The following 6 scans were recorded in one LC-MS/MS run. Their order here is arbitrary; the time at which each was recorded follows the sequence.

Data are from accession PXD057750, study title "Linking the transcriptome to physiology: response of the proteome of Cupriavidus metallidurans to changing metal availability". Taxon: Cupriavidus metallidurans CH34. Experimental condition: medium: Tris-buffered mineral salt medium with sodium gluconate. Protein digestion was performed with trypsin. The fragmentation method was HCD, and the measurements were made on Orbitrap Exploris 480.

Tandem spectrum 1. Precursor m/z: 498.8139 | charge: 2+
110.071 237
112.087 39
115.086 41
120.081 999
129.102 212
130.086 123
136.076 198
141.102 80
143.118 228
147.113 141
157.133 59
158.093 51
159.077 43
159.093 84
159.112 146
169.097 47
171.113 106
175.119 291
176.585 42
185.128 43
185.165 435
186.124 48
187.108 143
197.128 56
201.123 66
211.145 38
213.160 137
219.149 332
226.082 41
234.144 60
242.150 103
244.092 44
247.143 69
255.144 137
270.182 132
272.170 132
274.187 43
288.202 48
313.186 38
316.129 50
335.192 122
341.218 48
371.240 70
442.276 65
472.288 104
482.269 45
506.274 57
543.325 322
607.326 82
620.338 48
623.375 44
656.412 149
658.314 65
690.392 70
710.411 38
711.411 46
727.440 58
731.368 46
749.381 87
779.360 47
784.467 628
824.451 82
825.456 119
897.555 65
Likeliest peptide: VLGAIATVPR
Reliability: 99%
Annotation: imm. R-NH3 (112.09); y1-NH3 (158.09); y1 (175.12); a2 (185.17); b2 (213.16); internal LGA (242.15); y2-NH3 (255.14); b3 (270.18); y2 (272.17); internal GAIA (313.19); b4 (341.22); y3 (371.24); y4 (472.29); y5 (543.33); y6 (656.41); y7 (727.44); y8 (784.47); y9 (897.56)
tR = 63.3 min

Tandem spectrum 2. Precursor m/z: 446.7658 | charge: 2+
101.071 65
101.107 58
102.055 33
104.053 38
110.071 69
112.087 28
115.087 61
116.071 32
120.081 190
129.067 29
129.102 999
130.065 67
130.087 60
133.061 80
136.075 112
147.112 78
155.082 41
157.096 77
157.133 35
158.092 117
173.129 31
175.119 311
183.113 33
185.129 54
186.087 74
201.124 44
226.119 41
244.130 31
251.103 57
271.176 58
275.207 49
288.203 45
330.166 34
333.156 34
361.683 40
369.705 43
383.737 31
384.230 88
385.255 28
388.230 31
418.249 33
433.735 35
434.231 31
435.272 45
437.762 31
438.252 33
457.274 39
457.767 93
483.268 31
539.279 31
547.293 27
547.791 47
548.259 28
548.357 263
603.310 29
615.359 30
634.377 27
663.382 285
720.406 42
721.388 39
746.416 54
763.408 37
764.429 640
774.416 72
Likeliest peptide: KTDLFLR
Reliability: 99%
Annotation: a1 (101.11); imm. R-NH3 (112.09); imm. F (120.08); y1-NH3 (158.09); y1 (175.12); y2-NH3 (271.18); y2 (288.20); internal TDL (330.17); y3-NH3 (418.25); y3 (435.27); precursor-H2O++ (437.76); precursor-NH3++ (438.25); y4 (548.36); y5 (663.38); y6-H2O (746.42); y6 (764.43)
tR = 42.4 min

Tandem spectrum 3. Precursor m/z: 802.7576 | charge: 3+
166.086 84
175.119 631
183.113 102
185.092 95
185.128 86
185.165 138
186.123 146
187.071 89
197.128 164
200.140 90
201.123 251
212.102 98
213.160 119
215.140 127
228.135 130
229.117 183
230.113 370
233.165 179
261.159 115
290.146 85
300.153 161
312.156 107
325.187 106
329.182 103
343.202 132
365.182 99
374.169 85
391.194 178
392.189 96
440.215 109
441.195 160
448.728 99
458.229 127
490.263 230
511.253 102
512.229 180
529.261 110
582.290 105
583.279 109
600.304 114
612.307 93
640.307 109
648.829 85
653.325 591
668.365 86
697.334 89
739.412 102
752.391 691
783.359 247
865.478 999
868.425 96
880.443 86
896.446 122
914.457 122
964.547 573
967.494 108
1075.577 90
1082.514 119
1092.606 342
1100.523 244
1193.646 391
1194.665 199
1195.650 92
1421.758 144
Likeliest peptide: QTLDAAGGSLADLTQVIVYVTDR
Reliability: 99%
Annotation: y1 (175.12); internal SL-H2O (183.11); internal LA (185.13); internal VI-CO (185.17); internal DA (187.07); internal TL-H2O (197.13); internal QV-CO (200.14); internal SL (201.12); b2-H2O (212.10); internal VI (213.16); internal TL (215.14); internal QV (228.14); internal LD (229.12); b2 (230.11); y2 (290.15); internal LDA (300.15); b3-H2O (325.19); internal TQV (329.18); b3 (343.20); y3-NH3 (374.17); y3 (391.19); b4-H2O (440.22); b4-NH3 (441.20); b4 (458.23); y4 (490.26); b5-H2O (511.25); b5-NH3 (512.23); b5 (529.26); b6-H2O (582.29); b6-NH3 (583.28); b6 (600.30); y5 (653.33); y6 (752.39); b9-H2O (783.36); y7 (865.48); b10-H2O (896.45); b10 (914.46); y8 (964.55); b11-H2O (967.49); y9-NH3 (1075.58); b12-H2O (1082.51); y9 (1092.61); b12 (1100.52); y10 (1193.65); y12 (1421.76)
tR = 168.0 min

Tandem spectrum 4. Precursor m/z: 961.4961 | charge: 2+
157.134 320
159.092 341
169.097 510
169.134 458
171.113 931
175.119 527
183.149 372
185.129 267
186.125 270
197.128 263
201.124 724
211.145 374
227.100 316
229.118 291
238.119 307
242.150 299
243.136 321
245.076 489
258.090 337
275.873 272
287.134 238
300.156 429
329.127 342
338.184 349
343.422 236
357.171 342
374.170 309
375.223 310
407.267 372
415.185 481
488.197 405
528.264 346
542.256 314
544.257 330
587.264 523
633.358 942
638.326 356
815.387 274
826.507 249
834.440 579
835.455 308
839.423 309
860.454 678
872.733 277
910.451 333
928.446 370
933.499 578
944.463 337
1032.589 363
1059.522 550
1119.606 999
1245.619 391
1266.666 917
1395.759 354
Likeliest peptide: GLEDLQFSVVSNPEFLK
Reliability: 99%
Annotation: b2 (171.11); b3 (300.16); internal PEF (374.17); y3 (407.27); b4 (415.19); b5 (528.26); y5 (633.36); b6-H2O (638.33); y7 (834.44); y8 (933.50); y9 (1032.59); y10 (1119.61); y11 (1266.67)
tR = 133.1 min

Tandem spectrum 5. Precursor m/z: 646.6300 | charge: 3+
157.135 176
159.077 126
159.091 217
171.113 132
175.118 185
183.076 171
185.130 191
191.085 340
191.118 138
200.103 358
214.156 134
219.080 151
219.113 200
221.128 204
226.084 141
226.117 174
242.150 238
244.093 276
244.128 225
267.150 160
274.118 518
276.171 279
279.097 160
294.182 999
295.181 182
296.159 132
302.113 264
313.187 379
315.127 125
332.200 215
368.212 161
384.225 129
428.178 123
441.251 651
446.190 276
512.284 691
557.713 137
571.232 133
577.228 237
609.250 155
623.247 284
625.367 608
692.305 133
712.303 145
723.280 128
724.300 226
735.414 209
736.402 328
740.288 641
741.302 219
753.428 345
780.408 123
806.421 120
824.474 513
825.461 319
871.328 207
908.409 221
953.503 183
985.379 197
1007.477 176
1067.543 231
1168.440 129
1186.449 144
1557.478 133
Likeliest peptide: MSDKDYMNEAQLAFFK
Reliability: 99%
Annotation: internal LA-CO (157.14); internal LA (185.13); a2 (191.09); internal AF-CO (191.12); internal AQ (200.10); internal QL-CO (214.16); b2 (219.08); internal AF (219.11); y3++ (221.13); internal NE-H2O (226.08); internal QL (242.15); internal NE (244.09); internal DK (244.13); y2-H2O (276.17); internal DY (279.10); y2 (294.18); y5++ (313.19); internal NEA (315.13); internal AQLA (384.23); y3 (441.25); internal SDKD (446.19); y4 (512.28); b9++ (557.71); b5 (577.23); y5 (625.37); y6-NH3 (736.40); b6 (740.29); y6 (753.43); y7 (824.47); b7 (871.33); y8 (953.50); b8 (985.38); y9 (1067.54); b10-NH3 (1168.44)
tR = 101.1 min

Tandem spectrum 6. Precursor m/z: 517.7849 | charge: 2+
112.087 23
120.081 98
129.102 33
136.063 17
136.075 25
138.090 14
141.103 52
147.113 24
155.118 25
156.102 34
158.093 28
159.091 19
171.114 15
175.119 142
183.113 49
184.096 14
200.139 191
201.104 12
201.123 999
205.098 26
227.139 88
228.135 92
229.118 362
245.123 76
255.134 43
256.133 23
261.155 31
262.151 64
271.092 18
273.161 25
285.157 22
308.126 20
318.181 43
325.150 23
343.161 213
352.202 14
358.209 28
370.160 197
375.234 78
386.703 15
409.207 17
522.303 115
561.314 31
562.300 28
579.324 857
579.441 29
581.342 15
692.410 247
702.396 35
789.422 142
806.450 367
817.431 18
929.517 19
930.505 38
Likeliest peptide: DLNIGFISR
Reliability: 99%
Annotation: imm. R-NH3 (112.09); imm. F (120.08); y1-NH3 (158.09); internal IG (171.11); y1 (175.12); internal LN-CO (200.14); a2 (201.12); internal GF (205.10); internal LN (228.14); b2 (229.12); y2-NH3 (245.12); y2 (262.15); internal NIG (285.16); internal IGF (318.18); b3-H2O (325.15); b3 (343.16); y3-NH3 (358.21); y3 (375.23); y4 (522.30); y5-H2O (561.31); y5-NH3 (562.30); y5 (579.32); y6 (692.41); y7-NH3 (789.42); y7 (806.45)
tR = 92.6 min